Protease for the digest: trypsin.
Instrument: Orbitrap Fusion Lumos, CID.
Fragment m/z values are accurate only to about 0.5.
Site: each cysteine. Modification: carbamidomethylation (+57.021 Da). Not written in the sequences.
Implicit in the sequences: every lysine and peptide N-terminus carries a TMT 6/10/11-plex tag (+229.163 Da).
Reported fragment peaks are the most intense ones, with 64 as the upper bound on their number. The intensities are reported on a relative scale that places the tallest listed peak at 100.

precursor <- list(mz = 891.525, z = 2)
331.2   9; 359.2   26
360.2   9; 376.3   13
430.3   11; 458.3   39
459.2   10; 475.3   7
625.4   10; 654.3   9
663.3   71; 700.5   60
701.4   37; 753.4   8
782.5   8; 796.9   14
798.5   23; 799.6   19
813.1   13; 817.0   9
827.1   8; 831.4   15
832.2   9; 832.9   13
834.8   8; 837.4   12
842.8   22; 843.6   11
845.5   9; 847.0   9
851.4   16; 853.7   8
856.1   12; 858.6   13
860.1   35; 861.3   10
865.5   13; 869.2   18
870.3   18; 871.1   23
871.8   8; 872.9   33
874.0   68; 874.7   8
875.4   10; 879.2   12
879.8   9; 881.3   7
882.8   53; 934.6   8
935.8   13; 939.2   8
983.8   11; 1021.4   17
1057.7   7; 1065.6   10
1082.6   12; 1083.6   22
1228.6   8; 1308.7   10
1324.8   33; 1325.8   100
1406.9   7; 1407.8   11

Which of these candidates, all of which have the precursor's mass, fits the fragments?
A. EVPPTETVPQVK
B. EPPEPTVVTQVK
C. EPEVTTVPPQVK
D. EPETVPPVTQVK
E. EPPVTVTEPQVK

A fits best. Compare the matched b and y ions: 13 for A, 4 for B, 6 for C, 5 for D and 7 for E.

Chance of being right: 99%
Peak annotations:
- 663.3: y10++
- 700.5: y4
- 882.8: prec-H2O++
- 458.3: b2
- 1324.8: y10
- 359.2: b1
- 376.3: y1
- 1082.6: b8
- 430.3: a2
- 459.2: b2 isotope
- 331.2: a1
- 360.2: b1 isotope
- 753.4: b5
- 782.5: y5-NH3
- 475.3: y2